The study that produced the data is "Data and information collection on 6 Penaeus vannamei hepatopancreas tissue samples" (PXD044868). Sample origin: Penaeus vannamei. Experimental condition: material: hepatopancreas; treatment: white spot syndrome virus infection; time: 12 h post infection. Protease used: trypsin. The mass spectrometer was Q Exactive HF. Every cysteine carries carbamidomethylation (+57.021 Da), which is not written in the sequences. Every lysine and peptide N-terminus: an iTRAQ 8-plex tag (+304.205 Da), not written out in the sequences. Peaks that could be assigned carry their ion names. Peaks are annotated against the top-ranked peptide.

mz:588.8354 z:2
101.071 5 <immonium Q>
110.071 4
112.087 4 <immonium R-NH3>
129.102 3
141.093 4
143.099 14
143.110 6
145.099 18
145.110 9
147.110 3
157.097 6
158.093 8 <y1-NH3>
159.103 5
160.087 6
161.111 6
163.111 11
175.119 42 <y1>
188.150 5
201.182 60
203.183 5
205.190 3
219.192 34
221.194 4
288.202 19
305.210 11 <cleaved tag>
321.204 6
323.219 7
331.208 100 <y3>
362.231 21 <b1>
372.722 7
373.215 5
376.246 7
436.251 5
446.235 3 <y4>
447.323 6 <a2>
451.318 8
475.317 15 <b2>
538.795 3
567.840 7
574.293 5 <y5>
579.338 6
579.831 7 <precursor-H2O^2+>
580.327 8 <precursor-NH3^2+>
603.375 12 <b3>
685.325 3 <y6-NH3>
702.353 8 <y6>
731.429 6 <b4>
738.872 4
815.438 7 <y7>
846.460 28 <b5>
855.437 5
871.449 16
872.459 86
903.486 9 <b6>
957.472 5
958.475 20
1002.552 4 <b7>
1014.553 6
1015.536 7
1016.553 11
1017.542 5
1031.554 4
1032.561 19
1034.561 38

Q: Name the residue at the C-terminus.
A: Arginine [R].

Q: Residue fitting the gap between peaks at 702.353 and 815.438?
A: Gap: 113.085 | Match: leucine or isoleucine (L/I) | Residue mass: 113.084

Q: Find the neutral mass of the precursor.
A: A neutral mass of 1175.656 Da follows from (m/z − 1.00728) × 2.

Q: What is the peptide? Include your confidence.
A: GLQQN[+0.9840]GVR
How sure: 0.99

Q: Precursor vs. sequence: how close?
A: The expected m/z is 588.8355, making the error -0.2 ppm.

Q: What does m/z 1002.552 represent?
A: Identity of m/z 1002.552: b7 - the first 7 residues (GLQQNGV), charge 1+.

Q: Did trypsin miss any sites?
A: None present.